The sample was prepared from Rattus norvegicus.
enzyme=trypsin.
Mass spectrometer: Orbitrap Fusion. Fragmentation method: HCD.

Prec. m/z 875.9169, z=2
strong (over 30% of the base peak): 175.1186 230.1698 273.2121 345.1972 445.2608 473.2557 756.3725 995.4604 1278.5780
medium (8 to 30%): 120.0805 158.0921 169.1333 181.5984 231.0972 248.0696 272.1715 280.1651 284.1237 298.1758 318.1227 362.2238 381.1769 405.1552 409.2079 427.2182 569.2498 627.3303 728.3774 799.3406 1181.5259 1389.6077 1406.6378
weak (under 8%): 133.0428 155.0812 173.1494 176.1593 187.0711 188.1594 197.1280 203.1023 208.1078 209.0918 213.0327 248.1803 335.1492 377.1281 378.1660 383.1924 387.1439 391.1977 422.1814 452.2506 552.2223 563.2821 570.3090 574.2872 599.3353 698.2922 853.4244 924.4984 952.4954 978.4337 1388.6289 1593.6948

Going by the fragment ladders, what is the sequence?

A precursor at m/z 875.9169 with charge 2+ means a neutral mass of 1749.819 Da.

From the C-terminus, the y series, with water plus one proton (19.018) as its origin:
y1 175.1186: +156.1008 = R
y2 335.1492: +160.0306 = C(+57.02)
y3 422.1814: +87.0322 = S
y4 569.2498: +147.0684 = F
y5 698.2922: +129.0424 = E
y6 799.3406: +101.0484 = T
y8 995.4604: +196.1198 = perhaps P + V (order unknown)
y 1181.5259: +186.0655 = perhaps W, or A + D, or E + G (order unknown)
y 1278.5780: +97.0521 = P
y 1406.6378: +128.0598 = Q
Step from the last y ion to MH+: 344.19 = D with the terminal +229.16

With a proton (1.007) as the starting point, the b ladder from the N-terminus reads:
b1 345.1972: +344.1899 = D with the terminal +229.16
b2 473.2557: +128.0585 = Q
b3 570.3090: +97.0533 = P
b4 627.3303: +57.0213 = G
b5 756.3725: +129.0422 = E
b6 853.4244: +97.0519 = P
b7 952.4954: +99.0710 = V

This spectrum was matched to [TMT6plex]-DQPGEPVTEFSC[Carbamidomethyl]R, which has a computed mass of 1749.819 Da.

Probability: 99%
Annotated peaks: Imm-F (120.08), Imm-C(cam) (133.04), internal PG (155.08), y1-17 (158.09), internal PV-28 (169.13), y1 (175.12), internal GE (187.07), internal PV (197.13), internal TE-28 (203.10), intact tag (230.17), internal TE (231.10), internal SC[Carbamidomethyl] (248.07), internal PVT-18 (280.17), internal PGE (284.12), internal PVT (298.18), y2-17 (318.12), y2 (335.15), b1 (345.20), internal TEF (378.17), internal PGEP (381.18), internal GEPV (383.19), y3-17 (405.16), y3 (422.18), internal EPVT (427.22), a2 (445.26), b2 (473.26), y4-17 (552.22), y4 (569.25), b3 (570.31), internal PVTEF (574.29), a4 (599.34), b4 (627.33), y5 (698.29), a5 (728.38), b5 (756.37), y6 (799.34), b6 (853.42), a7 (924.50), b7 (952.50), y8-17 (978.43), y8 (995.46), y10 (1181.53), y11 (1278.58), y12-18 (1388.63), y12-17 (1389.61), y12 (1406.64)